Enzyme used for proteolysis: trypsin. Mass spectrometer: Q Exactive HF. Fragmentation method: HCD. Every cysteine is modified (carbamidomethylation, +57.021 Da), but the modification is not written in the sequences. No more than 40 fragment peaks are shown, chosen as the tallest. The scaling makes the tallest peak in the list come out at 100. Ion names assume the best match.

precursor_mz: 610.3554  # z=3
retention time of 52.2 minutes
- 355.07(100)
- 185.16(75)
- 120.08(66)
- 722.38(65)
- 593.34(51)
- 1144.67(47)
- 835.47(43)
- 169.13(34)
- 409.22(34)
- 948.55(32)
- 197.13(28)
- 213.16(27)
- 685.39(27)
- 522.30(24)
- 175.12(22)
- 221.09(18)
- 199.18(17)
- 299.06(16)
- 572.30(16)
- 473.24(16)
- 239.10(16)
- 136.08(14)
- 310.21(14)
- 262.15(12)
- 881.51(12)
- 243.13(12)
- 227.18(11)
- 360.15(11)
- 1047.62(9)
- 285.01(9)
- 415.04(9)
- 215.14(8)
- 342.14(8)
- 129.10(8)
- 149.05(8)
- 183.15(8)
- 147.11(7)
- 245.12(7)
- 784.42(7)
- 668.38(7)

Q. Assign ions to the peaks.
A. y1 = 175.12, y2 = 262.15, y3 = 409.22, y4 = 522.30, y5 = 593.34, y6 = 722.38, y7 = 835.47, y8 = 948.55, y9 = 1047.62, y10 = 1144.67, b2 = 213.16, b6 = 572.30, b7 = 685.39, b9 = 881.51, y2-NH3 = 245.12, a2 = 185.16, int. PV-CO = 169.13, int. PV = 197.13, int. LL-CO = 199.18, int. LE-CO = 215.14, int. LL = 227.18, int. LE = 243.13, int. IPV = 310.21, int. SGTN = 360.15, F immonium = 120.08

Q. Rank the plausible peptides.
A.
#1 VISGTNIPVLLEALFSR (confidence 0.99)

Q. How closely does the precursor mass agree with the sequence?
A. The theoretical value, m/z 610.3559, yields a relative error of -0.8 ppm.

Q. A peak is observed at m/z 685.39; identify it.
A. m/z: 685.39 | Ion: b7 | Description: the first 7 residues (VISGTNI), charge 1+

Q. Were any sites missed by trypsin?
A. The peptide contains none.

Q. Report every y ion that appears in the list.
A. y1, y2, y3, y4, y5, y6, y7, y8, y9 and y10.